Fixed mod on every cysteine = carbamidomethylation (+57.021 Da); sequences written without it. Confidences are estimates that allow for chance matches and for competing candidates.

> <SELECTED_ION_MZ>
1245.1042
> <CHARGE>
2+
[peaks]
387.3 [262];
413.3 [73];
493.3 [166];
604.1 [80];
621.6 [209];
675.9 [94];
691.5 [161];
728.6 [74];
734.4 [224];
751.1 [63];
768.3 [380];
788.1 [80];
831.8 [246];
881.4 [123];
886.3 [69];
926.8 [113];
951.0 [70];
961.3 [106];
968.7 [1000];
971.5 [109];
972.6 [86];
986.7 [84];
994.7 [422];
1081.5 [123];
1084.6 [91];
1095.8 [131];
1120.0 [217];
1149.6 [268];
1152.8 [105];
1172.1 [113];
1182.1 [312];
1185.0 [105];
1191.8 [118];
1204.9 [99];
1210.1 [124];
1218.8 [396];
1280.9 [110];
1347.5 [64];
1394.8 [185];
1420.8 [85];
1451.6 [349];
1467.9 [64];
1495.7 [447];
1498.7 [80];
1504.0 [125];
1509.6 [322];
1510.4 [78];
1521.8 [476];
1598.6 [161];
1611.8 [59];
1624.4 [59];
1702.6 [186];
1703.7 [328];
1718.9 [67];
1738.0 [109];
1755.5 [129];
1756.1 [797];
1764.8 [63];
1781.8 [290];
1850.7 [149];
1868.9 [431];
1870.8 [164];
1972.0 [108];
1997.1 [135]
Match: (+26.02)-AVTGYTDPYTGQQISLFQAM(+15.99)QK
Probability: 85%
Alternatives: none close
Theoretical neutral mass: 2488.1944 Da | Precursor error: -0.2 ppm | Share of listed intensity explained: 49% | Bonds covered: 12 of 21 | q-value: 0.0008 | Species: Homo sapiens | Precursor neutral mass: 2488.194 Da
Peak annotations: 493.3 y4+, 621.6 y5+, 734.4 b7+, 768.3 y6+, 881.4 y7+, 968.7 y8+, 986.7 y17++, 994.7 b9+, 1081.5 y9+, 1095.8 b10+, 1152.8 b11+, 1191.8 y10-H2O+, 1394.8 y12+, 1495.7 y13+, 1521.8 b14+, 1738.0 y15-H2O+, 1756.1 y15+, 1868.9 b17+, 1870.8 y16+, 1972.0 y17+, 1997.1 b18+

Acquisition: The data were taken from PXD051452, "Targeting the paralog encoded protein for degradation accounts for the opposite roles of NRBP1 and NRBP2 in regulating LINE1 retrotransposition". The sample comes from Homo sapiens. Sample conditions: strain: MCF-7; material: cells; extract: immunoprecipitate, in-gel trypsin digest. Peptides were generated by digestion with trypsin. Fragment m/z values are accurate only to about 0.5.